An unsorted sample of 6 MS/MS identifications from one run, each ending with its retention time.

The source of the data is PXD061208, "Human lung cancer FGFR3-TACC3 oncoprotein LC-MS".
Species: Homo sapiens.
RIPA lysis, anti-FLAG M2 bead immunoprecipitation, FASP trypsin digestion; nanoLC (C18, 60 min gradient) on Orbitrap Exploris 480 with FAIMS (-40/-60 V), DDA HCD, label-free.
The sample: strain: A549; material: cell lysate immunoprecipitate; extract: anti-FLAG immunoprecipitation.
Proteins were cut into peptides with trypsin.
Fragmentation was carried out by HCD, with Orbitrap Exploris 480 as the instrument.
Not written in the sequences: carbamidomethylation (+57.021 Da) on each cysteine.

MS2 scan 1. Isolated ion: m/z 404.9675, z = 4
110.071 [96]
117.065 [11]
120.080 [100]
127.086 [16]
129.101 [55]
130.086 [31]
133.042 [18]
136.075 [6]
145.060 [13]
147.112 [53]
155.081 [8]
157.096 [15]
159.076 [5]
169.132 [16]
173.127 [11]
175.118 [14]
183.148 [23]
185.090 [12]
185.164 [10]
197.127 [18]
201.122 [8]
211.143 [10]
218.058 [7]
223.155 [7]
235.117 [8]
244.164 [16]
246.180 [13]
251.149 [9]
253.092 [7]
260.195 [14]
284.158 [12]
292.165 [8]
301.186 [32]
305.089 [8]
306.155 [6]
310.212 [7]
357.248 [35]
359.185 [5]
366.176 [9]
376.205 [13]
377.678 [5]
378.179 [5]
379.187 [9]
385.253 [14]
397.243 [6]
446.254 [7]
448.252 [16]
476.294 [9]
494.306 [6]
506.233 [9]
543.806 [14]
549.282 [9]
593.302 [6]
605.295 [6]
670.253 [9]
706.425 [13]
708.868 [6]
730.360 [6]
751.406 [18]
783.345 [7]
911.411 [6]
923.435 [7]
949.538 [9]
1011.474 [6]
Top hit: ISGCLHDIQVHPIK [0.99]
Explained peaks:
110.071 [96] Imm-H
117.065 [11] unknown
120.080 [100] unknown
127.086 [16] unknown
129.101 [55] y1-H2O+
130.086 [31] y1-NH3+
133.042 [18] Imm-C(cam)
136.075 [6] unknown
145.060 [13] unknown
147.112 [53] y1+
155.081 [8] unknown
157.096 [15] unknown
159.076 [5] unknown
169.132 [16] unknown
173.127 [11] a2+
175.118 [14] unknown
183.148 [23] unknown
185.090 [12] unknown
185.164 [10] unknown
197.127 [18] unknown
201.122 [8] b2+
211.143 [10] unknown
218.058 [7] unknown
223.155 [7] unknown
235.117 [8] unknown
244.164 [16] unknown
246.180 [13] unknown
251.149 [9] unknown
253.092 [7] unknown
260.195 [14] y2+
284.158 [12] unknown
292.165 [8] unknown
301.186 [32] unknown
305.089 [8] internal SGC
306.155 [6] unknown
310.212 [7] unknown
357.248 [35] y3+
359.185 [5] unknown
366.176 [9] internal LHD
376.205 [13] unknown
377.678 [5] unknown
378.179 [5] unknown
379.187 [9] unknown
385.253 [14] unknown
397.243 [6] unknown
446.254 [7] unknown
448.252 [16] unknown
476.294 [9] y4-H2O+
494.306 [6] y4+
506.233 [9] unknown
543.806 [14] y9++
549.282 [9] unknown
593.302 [6] unknown
605.295 [6] unknown
670.253 [9] unknown
706.425 [13] unknown
708.868 [6] y12++
730.360 [6] unknown
751.406 [18] unknown
783.345 [7] b7+
911.411 [6] unknown
923.435 [7] unknown
949.538 [9] y8+
1011.474 [6] unknown
Eluted at 30.9 min

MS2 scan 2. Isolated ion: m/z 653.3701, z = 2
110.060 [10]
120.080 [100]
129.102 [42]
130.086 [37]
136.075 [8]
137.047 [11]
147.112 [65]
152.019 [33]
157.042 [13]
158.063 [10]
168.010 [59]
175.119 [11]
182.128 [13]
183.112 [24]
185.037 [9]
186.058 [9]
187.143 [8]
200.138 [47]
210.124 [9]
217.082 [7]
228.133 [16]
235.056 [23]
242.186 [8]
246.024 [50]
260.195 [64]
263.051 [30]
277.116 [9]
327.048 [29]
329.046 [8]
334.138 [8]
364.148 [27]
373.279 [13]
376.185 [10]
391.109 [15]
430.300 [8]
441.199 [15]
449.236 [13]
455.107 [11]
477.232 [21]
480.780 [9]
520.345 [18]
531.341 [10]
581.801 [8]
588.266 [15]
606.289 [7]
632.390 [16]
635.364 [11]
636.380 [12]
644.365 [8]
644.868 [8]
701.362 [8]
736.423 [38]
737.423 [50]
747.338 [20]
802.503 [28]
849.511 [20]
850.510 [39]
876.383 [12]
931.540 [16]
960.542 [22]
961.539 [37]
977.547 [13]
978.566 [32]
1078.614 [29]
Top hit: QVFEGLTTGLLK [0.99]
Explained peaks:
110.060 [10] unknown
120.080 [100] Imm-F
129.102 [42] y1-H2O+
130.086 [37] y1-NH3+
136.075 [8] unknown
137.047 [11] unknown
147.112 [65] y1+
152.019 [33] unknown
157.042 [13] unknown
158.063 [10] unknown
168.010 [59] unknown
175.119 [11] unknown
182.128 [13] unknown
183.112 [24] unknown
185.037 [9] unknown
186.058 [9] unknown
187.143 [8] unknown
200.138 [47] a2+
210.124 [9] b2-H2O+
217.082 [7] unknown
228.133 [16] b2+
235.056 [23] unknown
242.186 [8] y2-H2O+
246.024 [50] unknown
260.195 [64] y2+
263.051 [30] unknown
277.116 [9] unknown
327.048 [29] unknown
329.046 [8] unknown
334.138 [8] internal FEG
364.148 [27] unknown
373.279 [13] y3+
376.185 [10] internal VFE
391.109 [15] unknown
430.300 [8] y4+
441.199 [15] unknown
449.236 [13] unknown
455.107 [11] unknown
477.232 [21] unknown
480.780 [9] unknown
520.345 [18] unknown
531.341 [10] unknown
581.801 [8] unknown
588.266 [15] unknown
606.289 [7] unknown
632.390 [16] y6+
635.364 [11] unknown
636.380 [12] unknown
644.365 [8] precursor-H2O++
644.868 [8] precursor-H2O++ 13C
701.362 [8] unknown
736.423 [38] unknown
737.423 [50] unknown
747.338 [20] unknown
802.503 [28] y8+
849.511 [20] unknown
850.510 [39] unknown
876.383 [12] unknown
931.540 [16] y9+
960.542 [22] unknown
961.539 [37] unknown
977.547 [13] unknown
978.566 [32] unknown
1078.614 [29] y10+
Eluted at 47.6 min

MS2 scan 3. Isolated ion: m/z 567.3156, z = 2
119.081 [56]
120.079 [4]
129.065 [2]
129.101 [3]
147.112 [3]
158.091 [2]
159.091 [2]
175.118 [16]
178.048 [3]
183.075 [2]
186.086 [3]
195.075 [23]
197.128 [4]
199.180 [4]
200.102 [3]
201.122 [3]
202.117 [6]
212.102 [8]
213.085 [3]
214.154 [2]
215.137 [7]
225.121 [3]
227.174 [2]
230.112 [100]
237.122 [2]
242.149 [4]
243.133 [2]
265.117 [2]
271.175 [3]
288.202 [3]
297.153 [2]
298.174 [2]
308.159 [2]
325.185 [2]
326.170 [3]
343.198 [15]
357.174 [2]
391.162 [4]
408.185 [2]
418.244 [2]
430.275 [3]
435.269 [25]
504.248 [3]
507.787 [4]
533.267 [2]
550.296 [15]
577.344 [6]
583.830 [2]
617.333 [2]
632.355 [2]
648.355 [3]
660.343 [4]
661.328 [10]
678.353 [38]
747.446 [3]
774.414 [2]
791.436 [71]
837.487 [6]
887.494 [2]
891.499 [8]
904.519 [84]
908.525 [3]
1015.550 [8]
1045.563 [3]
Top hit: TQIIQDFLR [0.99]
Explained peaks:
119.081 [56] unknown
120.079 [4] Imm-F
129.065 [2] unknown
129.101 [3] unknown
147.112 [3] unknown
158.091 [2] y1-NH3+
159.091 [2] unknown
175.118 [16] y1+
178.048 [3] unknown
183.075 [2] unknown
186.086 [3] unknown
195.075 [23] unknown
197.128 [4] unknown
199.180 [4] internal II-CO
200.102 [3] unknown
201.122 [3] unknown
202.117 [6] a2+
212.102 [8] b2-H2O+
213.085 [3] b2-NH3+
214.154 [2] internal QI-CO
215.137 [7] unknown
225.121 [3] unknown
227.174 [2] internal II
230.112 [100] b2+
237.122 [2] unknown
242.149 [4] internal QI
243.133 [2] unknown
265.117 [2] unknown
271.175 [3] y2-NH3+
288.202 [3] y2+
297.153 [2] unknown
298.174 [2] unknown
308.159 [2] unknown
325.185 [2] b3-H2O+
326.170 [3] b3-NH3+
343.198 [15] b3+
357.174 [2] internal IQD
391.162 [4] internal QDF
408.185 [2] unknown
418.244 [2] y3-NH3+
430.275 [3] unknown
435.269 [25] y3+
504.248 [3] unknown
507.787 [4] y8-H2O++
533.267 [2] y4-NH3+
550.296 [15] y4+
577.344 [6] unknown
583.830 [2] unknown
617.333 [2] unknown
632.355 [2] unknown
648.355 [3] unknown
660.343 [4] y5-H2O+
661.328 [10] y5-NH3+
678.353 [38] y5+
747.446 [3] unknown
774.414 [2] y6-NH3+
791.436 [71] y6+
837.487 [6] unknown
887.494 [2] y7-NH3+
891.499 [8] unknown
904.519 [84] y7+
908.525 [3] unknown
1015.550 [8] y8-NH3+
1045.563 [3] unknown
Eluted at 46.1 min

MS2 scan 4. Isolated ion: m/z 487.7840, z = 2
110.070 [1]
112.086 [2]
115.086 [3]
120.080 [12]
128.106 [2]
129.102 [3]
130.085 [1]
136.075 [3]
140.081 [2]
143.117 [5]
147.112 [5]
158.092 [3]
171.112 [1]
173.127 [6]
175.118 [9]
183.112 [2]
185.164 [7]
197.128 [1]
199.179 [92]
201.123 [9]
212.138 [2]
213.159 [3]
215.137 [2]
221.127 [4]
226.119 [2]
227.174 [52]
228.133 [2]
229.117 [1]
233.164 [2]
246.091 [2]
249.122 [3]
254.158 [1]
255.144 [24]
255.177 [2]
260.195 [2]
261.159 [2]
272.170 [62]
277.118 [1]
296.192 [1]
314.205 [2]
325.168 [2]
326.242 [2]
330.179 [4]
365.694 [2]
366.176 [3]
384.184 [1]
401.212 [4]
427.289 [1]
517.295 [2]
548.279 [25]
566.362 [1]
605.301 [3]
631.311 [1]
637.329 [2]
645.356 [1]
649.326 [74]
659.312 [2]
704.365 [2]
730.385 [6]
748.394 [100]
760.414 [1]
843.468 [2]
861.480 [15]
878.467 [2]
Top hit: LLVTFEPR [0.99]
Explained peaks:
110.070 [1] unknown
112.086 [2] Imm-R-NH3
115.086 [3] unknown
120.080 [12] Imm-F
128.106 [2] unknown
129.102 [3] unknown
130.085 [1] unknown
136.075 [3] unknown
140.081 [2] unknown
143.117 [5] unknown
147.112 [5] unknown
158.092 [3] y1-NH3+
171.112 [1] unknown
173.127 [6] internal VT-CO
175.118 [9] y1+
183.112 [2] internal VT-H2O
185.164 [7] internal LV-CO
197.128 [1] unknown
199.179 [92] a2+
201.123 [9] internal VT
212.138 [2] unknown
213.159 [3] internal LV
215.137 [2] unknown
221.127 [4] internal TF-CO
226.119 [2] unknown
227.174 [52] b2+
228.133 [2] unknown
229.117 [1] unknown
233.164 [2] unknown
246.091 [2] unknown
249.122 [3] internal TF
254.158 [1] y2-H2O+
255.144 [24] y2-NH3+
255.177 [2] unknown
260.195 [2] unknown
261.159 [2] unknown
272.170 [62] y2+
277.118 [1] internal FE
296.192 [1] unknown
314.205 [2] internal LVT
325.168 [2] y5++
326.242 [2] b3+
330.179 [4] unknown
365.694 [2] y6-H2O++
366.176 [3] unknown
384.184 [1] y3-NH3+
401.212 [4] y3+
427.289 [1] b4+
517.295 [2] unknown
548.279 [25] y4+
566.362 [1] unknown
605.301 [3] unknown
631.311 [1] y5-H2O+
637.329 [2] unknown
645.356 [1] unknown
649.326 [74] y5+
659.312 [2] unknown
704.365 [2] unknown
730.385 [6] y6-H2O+
748.394 [100] y6+
760.414 [1] unknown
843.468 [2] y7-H2O+
861.480 [15] y7+
878.467 [2] unknown
Eluted at 39.9 min

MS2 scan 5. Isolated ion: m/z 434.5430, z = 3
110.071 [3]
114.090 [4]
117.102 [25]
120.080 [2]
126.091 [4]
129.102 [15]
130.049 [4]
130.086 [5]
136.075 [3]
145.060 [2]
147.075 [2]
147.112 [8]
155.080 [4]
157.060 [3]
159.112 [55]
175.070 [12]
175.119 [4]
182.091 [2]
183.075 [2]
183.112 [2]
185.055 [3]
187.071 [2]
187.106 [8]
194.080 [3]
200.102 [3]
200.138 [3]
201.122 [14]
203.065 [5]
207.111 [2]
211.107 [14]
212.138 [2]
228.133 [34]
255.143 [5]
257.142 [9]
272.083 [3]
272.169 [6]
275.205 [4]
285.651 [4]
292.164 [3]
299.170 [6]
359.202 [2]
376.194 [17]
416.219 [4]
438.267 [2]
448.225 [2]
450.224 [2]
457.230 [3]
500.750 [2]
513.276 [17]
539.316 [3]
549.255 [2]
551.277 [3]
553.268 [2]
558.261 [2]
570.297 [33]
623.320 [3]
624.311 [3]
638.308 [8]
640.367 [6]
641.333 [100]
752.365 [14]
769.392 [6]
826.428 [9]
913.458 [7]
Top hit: SVDSSGETTYKK [0.99]
Explained peaks:
110.071 [3] unknown
114.090 [4] unknown
117.102 [25] unknown
120.080 [2] unknown
126.091 [4] unknown
129.102 [15] y1-H2O+
130.049 [4] unknown
130.086 [5] y1-NH3+
136.075 [3] Imm-Y
145.060 [2] unknown
147.075 [2] unknown
147.112 [8] y1+
155.080 [4] unknown
157.060 [3] unknown
159.112 [55] a2+
175.070 [12] unknown
175.119 [4] unknown
182.091 [2] unknown
183.075 [2] unknown
183.112 [2] unknown
185.055 [3] unknown
187.071 [2] unknown
187.106 [8] b2+
194.080 [3] unknown
200.102 [3] unknown
200.138 [3] unknown
201.122 [14] unknown
203.065 [5] unknown
207.111 [2] unknown
211.107 [14] unknown
212.138 [2] unknown
228.133 [34] unknown
255.143 [5] unknown
257.142 [9] unknown
272.083 [3] unknown
272.169 [6] unknown
275.205 [4] y2+
285.651 [4] unknown
292.164 [3] unknown
299.170 [6] unknown
359.202 [2] unknown
376.194 [17] y6-H2O++
416.219 [4] unknown
438.267 [2] y3+
448.225 [2] y8-H2O++
450.224 [2] unknown
457.230 [3] y8++
500.750 [2] y9++
513.276 [17] unknown
539.316 [3] y4+
549.255 [2] y10-H2O++
551.277 [3] unknown
553.268 [2] unknown
558.261 [2] y10++
570.297 [33] unknown
623.320 [3] unknown
624.311 [3] unknown
638.308 [8] unknown
640.367 [6] y5+
641.333 [100] unknown
752.365 [14] y6-NH3+
769.392 [6] y6+
826.428 [9] y7+
913.458 [7] y8+
Eluted at 13.7 min

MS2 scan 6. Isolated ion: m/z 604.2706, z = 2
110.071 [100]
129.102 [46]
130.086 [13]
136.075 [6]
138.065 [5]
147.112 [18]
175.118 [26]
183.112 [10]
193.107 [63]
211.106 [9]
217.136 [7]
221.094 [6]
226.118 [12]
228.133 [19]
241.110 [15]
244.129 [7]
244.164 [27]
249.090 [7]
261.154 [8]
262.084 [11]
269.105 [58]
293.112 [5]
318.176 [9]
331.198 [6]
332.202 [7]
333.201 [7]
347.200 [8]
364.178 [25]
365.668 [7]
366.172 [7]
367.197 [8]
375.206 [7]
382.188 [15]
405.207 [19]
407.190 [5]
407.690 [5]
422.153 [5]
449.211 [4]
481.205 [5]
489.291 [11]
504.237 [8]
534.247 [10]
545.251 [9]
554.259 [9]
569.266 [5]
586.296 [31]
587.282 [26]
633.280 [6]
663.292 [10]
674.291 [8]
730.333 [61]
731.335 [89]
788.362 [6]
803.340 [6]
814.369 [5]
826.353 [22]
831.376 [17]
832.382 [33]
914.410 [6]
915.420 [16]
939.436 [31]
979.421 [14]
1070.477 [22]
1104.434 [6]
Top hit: HMIYEESGNK [0.99]
Explained peaks:
110.071 [100] Imm-H
129.102 [46] y1-H2O+
130.086 [13] y1-NH3+
136.075 [6] Imm-Y
138.065 [5] unknown
147.112 [18] y1+
175.118 [26] unknown
183.112 [10] unknown
193.107 [63] unknown
211.106 [9] unknown
217.136 [7] unknown
221.094 [6] unknown
226.118 [12] unknown
228.133 [19] unknown
241.110 [15] a2+
244.129 [7] y2-NH3+
244.164 [27] unknown
249.090 [7] unknown
261.154 [8] y2+
262.084 [11] unknown
269.105 [58] b2+
293.112 [5] unknown
318.176 [9] y3+
331.198 [6] unknown
332.202 [7] unknown
333.201 [7] unknown
347.200 [8] unknown
364.178 [25] b3-H2O+
365.668 [7] unknown
366.172 [7] unknown
367.197 [8] unknown
375.206 [7] unknown
382.188 [15] b3+
405.207 [19] y4+
407.190 [5] unknown
407.690 [5] unknown
422.153 [5] internal YEE
449.211 [4] unknown
481.205 [5] unknown
489.291 [11] unknown
504.237 [8] unknown
534.247 [10] y5+
545.251 [9] b4+
554.259 [9] unknown
569.266 [5] unknown
586.296 [31] unknown
587.282 [26] unknown
633.280 [6] unknown
663.292 [10] y6+
674.291 [8] b5+
730.333 [61] unknown
731.335 [89] unknown
788.362 [6] unknown
803.340 [6] b6+
814.369 [5] unknown
826.353 [22] y7+
831.376 [17] unknown
832.382 [33] unknown
914.410 [6] unknown
915.420 [16] unknown
939.436 [31] y8+
979.421 [14] unknown
1070.477 [22] y9+
1104.434 [6] unknown
Eluted at 18.1 min